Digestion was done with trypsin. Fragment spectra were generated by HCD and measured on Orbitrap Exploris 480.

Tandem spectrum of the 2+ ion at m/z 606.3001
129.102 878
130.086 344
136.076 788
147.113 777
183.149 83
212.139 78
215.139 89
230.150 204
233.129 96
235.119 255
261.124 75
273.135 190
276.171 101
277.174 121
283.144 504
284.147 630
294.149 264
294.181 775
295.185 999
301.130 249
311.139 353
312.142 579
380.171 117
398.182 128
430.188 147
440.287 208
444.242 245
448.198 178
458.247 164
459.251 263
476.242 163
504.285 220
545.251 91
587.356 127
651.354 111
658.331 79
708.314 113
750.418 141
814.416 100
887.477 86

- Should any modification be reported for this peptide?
  Yes. To report: oxidation on M8.

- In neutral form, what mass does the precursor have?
  1210.586 Da; that is (m/z − 1.00728) times 2.

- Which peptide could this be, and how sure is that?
  YPHYFPLM(+15.99)K 99%

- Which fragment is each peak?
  {"y1-H2O": 129.102, "Imm-Y": 136.076, "y1": 147.113, "y1-NH3": 130.086, "y2": 294.149, "y7-CH4SO²⁺": 444.242, "y4": 504.285, "y4-CH4SO": 440.287, "y2-CH4SO": 230.150, "internal HYF": 448.198, "y7²⁺": 476.242, "y6-CH4SO": 750.418, "b3": 398.182, "y5-CH4SO": 587.356, "b3-H2O": 380.171, "b5": 708.314, "y5": 651.354, "y6": 814.416, "a2": 233.129, "internal PHYF": 545.251, "y7-CH4SO": 887.477, "b2": 261.124}

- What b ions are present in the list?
  b2, b3 and b5.

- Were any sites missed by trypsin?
  Missed cleavages: none.